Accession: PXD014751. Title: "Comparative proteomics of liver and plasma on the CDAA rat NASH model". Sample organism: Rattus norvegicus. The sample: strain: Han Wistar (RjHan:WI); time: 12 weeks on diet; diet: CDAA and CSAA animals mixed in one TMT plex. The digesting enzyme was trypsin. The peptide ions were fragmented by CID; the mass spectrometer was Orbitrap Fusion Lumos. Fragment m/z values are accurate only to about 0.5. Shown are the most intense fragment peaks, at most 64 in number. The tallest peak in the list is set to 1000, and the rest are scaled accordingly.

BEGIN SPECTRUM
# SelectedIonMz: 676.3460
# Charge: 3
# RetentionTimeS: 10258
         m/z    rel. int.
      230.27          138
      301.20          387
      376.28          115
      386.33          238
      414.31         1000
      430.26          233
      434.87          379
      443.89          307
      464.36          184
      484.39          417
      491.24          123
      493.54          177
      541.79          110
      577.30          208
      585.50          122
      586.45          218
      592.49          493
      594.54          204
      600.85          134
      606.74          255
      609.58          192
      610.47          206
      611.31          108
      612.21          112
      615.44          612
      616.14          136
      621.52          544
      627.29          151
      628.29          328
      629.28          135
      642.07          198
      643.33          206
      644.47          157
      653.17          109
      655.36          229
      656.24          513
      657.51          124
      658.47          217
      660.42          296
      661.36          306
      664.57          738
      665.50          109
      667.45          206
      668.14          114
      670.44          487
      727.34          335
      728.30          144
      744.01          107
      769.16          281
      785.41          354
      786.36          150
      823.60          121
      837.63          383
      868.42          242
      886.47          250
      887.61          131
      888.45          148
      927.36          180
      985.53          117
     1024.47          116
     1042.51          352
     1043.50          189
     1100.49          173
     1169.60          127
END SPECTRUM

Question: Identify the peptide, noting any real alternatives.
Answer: [+229.1629]-SLPEETVDSIVHHTSF
Certainty: secure, 99%

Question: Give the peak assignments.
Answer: b_2 (430.26), b_6^2+ (443.89), y_8^2+ (464.36), y_4 (491.24), b_8-H2O^2+ (541.79), b_9-H2O^2+ (585.50), b_14^3+ (592.49), b_9^2+ (594.54), b_15^3+ or y_11^2+ (621.52), y_5 (628.29), y_5 isotope (629.28), b_10-H2O^2+ (642.07), b_4 (656.24), parent-H2O^3+ (670.44), y_6 (727.34), y_6 isotope (728.30), b_12^2+ (769.16), b_5 (785.41), b_5 isotope (786.36), b_13^2+ (837.63), b_6-H2O (868.42), b_6 (886.47), b_6 isotope (887.61), b_14^2+ (888.45), y_8 (927.36), b_7 (985.53), y_9-H2O (1024.47), y_9 (1042.51), y_9 isotope (1043.50), b_8 (1100.49), b_9-H2O (1169.60)

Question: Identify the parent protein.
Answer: Sulfotransferase 1A1 (Sult1a1, P17988), residues 210 to 225.